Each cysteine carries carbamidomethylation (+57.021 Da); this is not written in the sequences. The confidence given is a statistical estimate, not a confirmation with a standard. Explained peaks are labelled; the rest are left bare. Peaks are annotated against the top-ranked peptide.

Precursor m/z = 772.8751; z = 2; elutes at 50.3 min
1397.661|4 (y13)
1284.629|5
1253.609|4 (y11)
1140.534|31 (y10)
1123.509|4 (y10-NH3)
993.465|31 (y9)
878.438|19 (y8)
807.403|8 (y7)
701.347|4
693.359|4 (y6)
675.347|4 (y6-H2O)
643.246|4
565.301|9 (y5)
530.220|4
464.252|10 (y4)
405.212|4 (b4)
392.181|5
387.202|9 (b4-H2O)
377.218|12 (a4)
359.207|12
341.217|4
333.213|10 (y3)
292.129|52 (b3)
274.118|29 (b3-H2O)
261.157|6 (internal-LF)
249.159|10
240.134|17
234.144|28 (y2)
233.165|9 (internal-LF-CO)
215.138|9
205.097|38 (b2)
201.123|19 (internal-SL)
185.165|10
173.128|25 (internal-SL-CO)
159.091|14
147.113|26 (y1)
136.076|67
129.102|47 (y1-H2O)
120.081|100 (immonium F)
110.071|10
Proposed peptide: FGSLFDANQTMVSK, probability 99%
Modifications: none
Elemental formula: C68H105N17O22S
Theoretical neutral mass: 1543.7341 Da
Intensity explained: 76%
Bond coverage: 13 of 13
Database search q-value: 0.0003
Measured neutral mass: 1543.736 Da

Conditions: Digestion: trypsin. Spectra from Q Exactive HF.